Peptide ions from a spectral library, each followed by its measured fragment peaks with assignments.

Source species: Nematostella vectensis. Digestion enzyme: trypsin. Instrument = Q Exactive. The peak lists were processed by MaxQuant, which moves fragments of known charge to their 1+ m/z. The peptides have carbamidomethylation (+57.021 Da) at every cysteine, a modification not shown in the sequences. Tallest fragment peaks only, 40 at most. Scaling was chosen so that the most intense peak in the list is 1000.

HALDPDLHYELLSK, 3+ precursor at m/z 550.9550
> 120.0810   277
> 129.1024   505 = y1-18
> 130.0863   282 = y1-17
> 133.0430   168
> 136.0759   450 = immonium Y
> 147.1129   400 = y1
> 175.1192   165
> 181.1092   196 = a2
> 199.1804   695 = internal-LL-28
> 201.1239   136 = internal-LS
> 209.1034   496 = b2
> 213.0868   132 = internal-DP
> 227.1754   188 = internal-LL
> 228.1340   134
> 232.1114   473
> 234.1448   311 = y2
> 237.1226   315
> 251.1505   147 = internal-LH
> 260.1064   540
> 292.1289   189
> 347.2287   181 = y3
> 388.1646   878
> 418.2655   121
> 437.2137   561 = b4
> 649.2943   266 = b6
> 656.3423   127
> 752.4189   354 = y6
> 756.4522   122
> 757.4511   171
> 760.4211   148
> 762.3754   199 = b7
> 836.4114   171
> 875.4448   1000
> 889.4751   419 = y7
> 899.4329   202 = b8
> 988.5288   381
> 1002.5675   276 = y8
> 1191.5404   517 = b10
> 1214.6414   518 = y10
> 1304.6265   168 = b11
Estimated confidence: firm, 99%